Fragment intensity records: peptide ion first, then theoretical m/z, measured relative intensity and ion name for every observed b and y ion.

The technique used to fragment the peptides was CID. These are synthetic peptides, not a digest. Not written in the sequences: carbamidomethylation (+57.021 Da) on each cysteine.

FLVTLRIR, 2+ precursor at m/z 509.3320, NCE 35
1) 175.119,47 "y1"
2) 261.160,100 "b2"
3) 288.203,47 "y2"
4) 329.722,13 "y5^2"
5) 360.228,20 "b3"
6) 365.734,13 "b6^2"
7) 379.256,60 "y6^2"
8) 422.276,7 "b7^2"
9) 435.798,53 "y7^2"
10) 444.304,40 "y3"
11) 461.276,27 "b4"
12) 557.388,27 "y4"
13) 574.360,7 "b5"
14) 658.436,60 "y5"
15) 730.461,40 "b6"
16) 757.504,73 "y6"
17) 843.545,53 "b7"
18) 870.588,93 "y7"

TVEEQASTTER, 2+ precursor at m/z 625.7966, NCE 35
1) 201.123,15 "b2"
2) 304.162,11 "y2"
3) 330.166,10 "b3"
4) 396.696,4 "y7^2"
5) 405.209,26 "y3"
6) 459.209,20 "b4"
7) 461.217,1 "y8^2"
8) 506.257,36 "y4"
9) 525.739,47 "y9^2"
10) 575.273,13 "y10^2"
11) 587.267,22 "b5"
12) 593.289,100 "y5"
13) 658.304,26 "b6"
14) 664.326,75 "y6"
15) 745.336,8 "b7"
16) 792.385,40 "y7"
17) 846.384,4 "b8"
18) 921.427,38 "y8"
19) 947.432,2 "b9"
20) 1050.470,75 "y9"
21) 1076.474,2 "b10"

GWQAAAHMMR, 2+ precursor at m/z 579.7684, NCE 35
1) 175.119,10 "y1"
2) 244.108,31 "b2"
3) 306.159,14 "y2"
4) 323.152,3 "y5^2"
5) 372.167,24 "b3"
6) 394.189,7 "y7^2"
7) 427.192,3 "b8^2"
8) 437.200,24 "y3"
9) 443.204,17 "b4"
10) 458.218,45 "y8^2"
11) 514.241,24 "b5"
12) 551.258,45 "y9^2"
13) 574.259,45 "y4"
14) 585.278,3 "b6"
15) 645.296,62 "y5"
16) 716.333,76 "y6"
17) 722.337,17 "b7"
18) 787.370,100 "y7"
19) 853.377,17 "b8"
20) 915.429,34 "y8"
21) 984.418,14 "b9"

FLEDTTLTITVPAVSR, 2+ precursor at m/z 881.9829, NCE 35
1) 390.202,1 "b3"
2) 432.257,1 "y4"
3) 505.229,2 "b4"
4) 529.309,100 "y5"
5) 606.277,4 "b5"
6) 628.378,34 "y6"
7) 707.325,5 "b6"
8) 729.425,85 "y7"
9) 751.907,2 "y14^2"
10) 820.409,25 "b7"
11) 842.509,27 "y8"
12) 921.456,9 "b8"
13) 943.557,53 "y9"
14) 1034.540,16 "b9"
15) 1056.641,14 "y10"
16) 1135.588,11 "b10"
17) 1157.689,8 "y11"
18) 1234.656,9 "b11"
19) 1258.737,2 "y12"
20) 1373.763,2 "y13"
21) 1501.815,2 "b14"
22) 1502.806,2 "y14"

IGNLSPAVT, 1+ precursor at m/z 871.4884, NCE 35
1) 387.224,37 "y4"
2) 474.256,10 "y5"
3) 485.272,10 "b5"
4) 582.325,2 "b6"
5) 653.362,12 "b7"
6) 701.383,2 "y7"
7) 752.430,100 "b8"

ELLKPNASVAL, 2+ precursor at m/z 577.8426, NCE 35
1) 203.139,23 "y2"
2) 243.134,5 "b2"
3) 302.207,3 "y3"
4) 356.218,5 "b3"
5) 389.239,4 "y4"
6) 427.243,3 "b8^2"
7) 456.779,1 "y9^2"
8) 460.277,2 "y5"
9) 476.777,34 "b9^2"
10) 484.313,7 "b4"
11) 512.295,100 "b10^2"
12) 671.372,17 "y7"
13) 695.409,1 "b6"
14) 766.446,4 "b7"
15) 799.467,8 "y8"
16) 853.478,9 "b8"
17) 912.551,6 "y9"
18) 952.546,42 "b9"
19) 1023.583,6 "b10"

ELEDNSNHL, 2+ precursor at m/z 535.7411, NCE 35
1) 243.134,10 "b2"
2) 269.161,10 "y2"
3) 372.177,4 "b3"
4) 383.204,31 "y3"
5) 414.678,37 "y7^2"
6) 470.236,100 "y4"
7) 471.220,18 "y8^2"
8) 487.203,6 "b4"
9) 584.279,49 "y5"
10) 601.246,2 "b5"
11) 699.306,86 "y6"
12) 828.348,47 "y7"

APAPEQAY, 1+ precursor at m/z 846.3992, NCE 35
1) 337.187,1 "b4"
2) 381.177,5 "y3"
3) 466.230,5 "b5"
4) 594.288,18 "b6"
5) 607.272,100 "y5"
6) 665.325,35 "b7"
7) 678.309,21 "y6"
8) 775.362,6 "y7"

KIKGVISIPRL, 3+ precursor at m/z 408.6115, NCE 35
1) 185.644,2 "b3^2"
2) 193.132,6 "y3^2"
3) 242.186,3 "b2"
4) 249.674,4 "y4^2"
5) 263.689,2 "b5^2"
6) 288.203,2 "y2"
7) 293.190,2 "y5^2"
8) 320.231,27 "b6^2"
9) 349.732,31 "y6^2"
10) 363.747,16 "b7^2"
11) 370.281,5 "b3"
12) 385.256,100 "y3"
13) 399.266,23 "y7^2"
14) 420.289,9 "b8^2"
15) 427.303,2 "b4"
16) 491.824,16 "y9^2"
17) 498.340,19 "y4"
18) 526.371,17 "b5"
19) 546.866,12 "b10^2"
20) 548.366,10 "y10^2"
21) 585.372,55 "y5"
22) 639.455,9 "b6"
23) 698.456,3 "y6"
24) 726.487,13 "b7"

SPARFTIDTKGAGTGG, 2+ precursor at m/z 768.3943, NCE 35
1) 412.230,4 "b4"
2) 419.188,8 "y6"
3) 547.283,7 "y7"
4) 559.299,5 "b5"
5) 587.814,6 "b11^2"
6) 623.333,15 "b12^2"
7) 640.833,3 "y13^2"
8) 648.331,61 "y8"
9) 651.844,5 "b13^2"
10) 660.346,11 "b6"
11) 676.352,15 "y14^2"
12) 702.367,9 "b14^2"
13) 724.878,3 "y15^2"
14) 730.878,10 "b15^2"
15) 773.430,12 "b7"
16) 876.442,3 "y10"
17) 888.457,100 "b8"
18) 977.490,2 "y11"
19) 989.505,16 "b9"
20) 1117.600,40 "b10"
21) 1124.558,3 "y12"
22) 1174.621,5 "b11"
23) 1245.659,3 "b12"

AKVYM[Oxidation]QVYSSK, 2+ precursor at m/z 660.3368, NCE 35
1) 200.139,12 "b2"
2) 234.145,7 "y2"
3) 299.208,20 "b3"
4) 321.177,29 "y3"
5) 462.271,12 "b4"
6) 484.240,39 "y4"
7) 560.771,5 "y9^2"
8) 583.309,15 "y5"
9) 609.307,7 "b5"
10) 624.818,29 "y10^2"
11) 711.367,22 "y6"
12) 737.365,5 "b6"
13) 836.433,27 "b7"
14) 858.403,34 "y7"
15) 999.497,32 "b8"
16) 1021.466,95 "y8"
17) 1086.529,15 "b9"
18) 1120.534,100 "y9"
19) 1173.561,15 "b10"